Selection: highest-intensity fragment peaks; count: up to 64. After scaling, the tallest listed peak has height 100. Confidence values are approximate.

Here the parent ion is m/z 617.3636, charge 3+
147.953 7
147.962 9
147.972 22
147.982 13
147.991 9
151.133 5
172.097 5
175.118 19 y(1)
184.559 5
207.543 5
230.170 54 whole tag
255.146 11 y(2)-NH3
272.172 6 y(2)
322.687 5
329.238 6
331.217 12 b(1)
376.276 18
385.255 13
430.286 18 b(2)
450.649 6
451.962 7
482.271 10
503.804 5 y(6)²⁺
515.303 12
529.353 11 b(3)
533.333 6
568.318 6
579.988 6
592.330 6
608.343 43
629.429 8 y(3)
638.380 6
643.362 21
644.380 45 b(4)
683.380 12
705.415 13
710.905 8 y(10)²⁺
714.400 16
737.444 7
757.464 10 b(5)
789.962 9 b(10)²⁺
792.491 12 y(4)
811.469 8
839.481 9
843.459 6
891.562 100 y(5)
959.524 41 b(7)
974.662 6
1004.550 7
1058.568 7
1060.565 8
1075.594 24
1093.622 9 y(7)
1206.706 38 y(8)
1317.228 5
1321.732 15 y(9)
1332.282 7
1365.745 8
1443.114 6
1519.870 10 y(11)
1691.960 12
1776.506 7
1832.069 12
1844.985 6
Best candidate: (+229.16)-TVVDLSDVYK(+229.16)PR, 99%
Formula: C78[13C]8H142N18[15N]2O24 | Bond coverage: 11 of 11 | Order taken from the database: none

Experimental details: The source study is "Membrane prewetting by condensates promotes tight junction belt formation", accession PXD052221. Species sampled: Canis lupus familiaris. Time-resolved APEX2 proximity proteomics of ZO-1 in MDCK-II cells after a calcium switch, to follow how tight junction composition changes during belt assembly. Samples are compared with the calcium-depleted state (time zero) using TMT10plex labelling. Sample conditions: strain: MDCK-II. The protease here was trypsin. The mass spectrometer used for acquisition was Orbitrap Fusion Lumos.